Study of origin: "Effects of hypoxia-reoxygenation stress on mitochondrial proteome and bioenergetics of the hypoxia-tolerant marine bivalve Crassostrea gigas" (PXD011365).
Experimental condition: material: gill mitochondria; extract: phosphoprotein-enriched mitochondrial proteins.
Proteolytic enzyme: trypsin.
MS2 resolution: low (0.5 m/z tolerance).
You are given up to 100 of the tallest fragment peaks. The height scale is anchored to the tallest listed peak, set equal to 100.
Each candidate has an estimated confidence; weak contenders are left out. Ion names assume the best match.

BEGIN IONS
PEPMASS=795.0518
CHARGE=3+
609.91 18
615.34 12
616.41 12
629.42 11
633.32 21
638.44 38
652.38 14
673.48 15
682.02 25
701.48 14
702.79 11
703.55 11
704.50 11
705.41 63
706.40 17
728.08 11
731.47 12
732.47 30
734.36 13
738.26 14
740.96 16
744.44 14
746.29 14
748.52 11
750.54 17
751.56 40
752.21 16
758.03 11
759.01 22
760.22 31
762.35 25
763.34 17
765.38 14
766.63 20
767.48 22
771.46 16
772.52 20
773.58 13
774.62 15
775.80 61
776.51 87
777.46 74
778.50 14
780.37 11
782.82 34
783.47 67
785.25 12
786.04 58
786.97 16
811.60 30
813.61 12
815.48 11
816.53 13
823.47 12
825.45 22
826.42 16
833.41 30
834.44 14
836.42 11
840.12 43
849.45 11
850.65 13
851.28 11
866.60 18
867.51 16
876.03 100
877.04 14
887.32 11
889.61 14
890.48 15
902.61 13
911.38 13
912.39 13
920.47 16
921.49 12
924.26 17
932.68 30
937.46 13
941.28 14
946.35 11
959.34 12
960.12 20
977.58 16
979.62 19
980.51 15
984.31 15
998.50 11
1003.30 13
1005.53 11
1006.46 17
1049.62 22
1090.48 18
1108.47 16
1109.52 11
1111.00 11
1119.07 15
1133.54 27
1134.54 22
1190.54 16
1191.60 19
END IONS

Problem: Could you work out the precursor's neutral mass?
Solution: The m/z less the proton mass (1.00728), all multiplied by 3, is 2382.134 Da.

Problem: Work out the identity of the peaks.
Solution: {"705.41": "y6", "776.51": "y7", "890.48": "y8", "977.58": "y9", "609.91": "y12^2+", "638.44": "y13^2+", "682.02": "y14^2+", "732.47": "y15^2+", "775.80": "y16^2+", "811.60": "y17^2+", "876.03": "y18^2+", "932.68": "y19^2+", "1049.62": "y21^2+", "633.32": "b6", "762.35": "b7", "833.41": "b8", "920.47": "b9", "1108.47": "b11", "840.12": "b18^2+", "1119.07": "b23^2+", "615.34": "b6-H2O", "706.40": "y6 isotope", "834.44": "b8 isotope", "921.49": "b9 isotope", "1109.52": "b11 isotope"}

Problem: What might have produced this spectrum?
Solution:
- GEVSFIEASTSGPGSSNAPSFNIK [99%]

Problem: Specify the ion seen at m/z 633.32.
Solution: m/z 633.32 = b6; the first 6 residues (GEVSFI), charge 1+.